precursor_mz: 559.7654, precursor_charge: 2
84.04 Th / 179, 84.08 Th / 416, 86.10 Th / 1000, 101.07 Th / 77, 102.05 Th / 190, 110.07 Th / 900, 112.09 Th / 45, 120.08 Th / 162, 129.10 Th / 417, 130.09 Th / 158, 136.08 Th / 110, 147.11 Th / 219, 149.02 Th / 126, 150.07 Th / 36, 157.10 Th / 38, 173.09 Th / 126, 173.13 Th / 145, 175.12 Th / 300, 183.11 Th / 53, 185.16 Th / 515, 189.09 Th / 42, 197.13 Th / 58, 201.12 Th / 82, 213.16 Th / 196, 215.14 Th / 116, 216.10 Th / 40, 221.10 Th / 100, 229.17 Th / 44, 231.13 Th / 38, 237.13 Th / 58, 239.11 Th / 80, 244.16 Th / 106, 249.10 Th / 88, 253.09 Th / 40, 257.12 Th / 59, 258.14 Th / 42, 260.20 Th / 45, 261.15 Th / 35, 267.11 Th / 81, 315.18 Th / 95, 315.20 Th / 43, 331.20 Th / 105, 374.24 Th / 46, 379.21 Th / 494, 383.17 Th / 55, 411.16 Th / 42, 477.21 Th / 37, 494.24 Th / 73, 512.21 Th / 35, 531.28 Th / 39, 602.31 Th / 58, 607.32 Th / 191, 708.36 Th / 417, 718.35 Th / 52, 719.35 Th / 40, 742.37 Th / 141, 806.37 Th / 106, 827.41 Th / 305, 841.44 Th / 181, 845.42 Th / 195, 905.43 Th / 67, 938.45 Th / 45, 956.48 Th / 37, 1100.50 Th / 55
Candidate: GSEHTIDGFR
Confidence: very strong
Could also be: none found
Modified residues: none | Monoisotopic mass: 1117.5152 Da | Precursor neutral mass: 1117.516 Da
Ion assignments: 175.12 [y1]; 379.21 [y3]; 607.32 [y5]; 708.36 [y6]; 845.42 [y7]; 411.16 [b4]; 512.21 [b5]; 477.21 [y4-NH3]; 827.41 [y7-H2O]; 383.17 [a4]; 197.13 [int(TI-H2O)]; 215.14 [int(TI)]; 221.10 [int(HT-H2O)]; 239.11 [int(HT)]; 249.10 [int(EH-H2O)]; 267.11 [int(EH)]; 84.04 [imm. E-H2O]; 86.10 [imm. L/I]; 102.05 [imm. E]; 110.07 [imm. H]; 112.09 [imm. R-NH3]; 120.08 [imm. F]
Probably co-isolated: VIVGM[Oxidation]AAESPK, charge 2, m/z 559.30; its peaks: 147.11 [y1]; 213.16 [b2]; 244.16 [y2]; 331.20 [y3]; 531.28 [y5]; 602.31 [y6]; 806.37 [y8]; 905.43 [y9]

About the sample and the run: Organism of origin: Schistosoma mansoni. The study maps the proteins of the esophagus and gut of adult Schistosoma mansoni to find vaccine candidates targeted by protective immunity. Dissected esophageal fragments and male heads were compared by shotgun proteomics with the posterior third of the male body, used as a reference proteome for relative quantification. Conditions of this sample: material: male posterior third (back end); time: adult, 45 days after mouse infection; sex: male. The digestion used trypsin.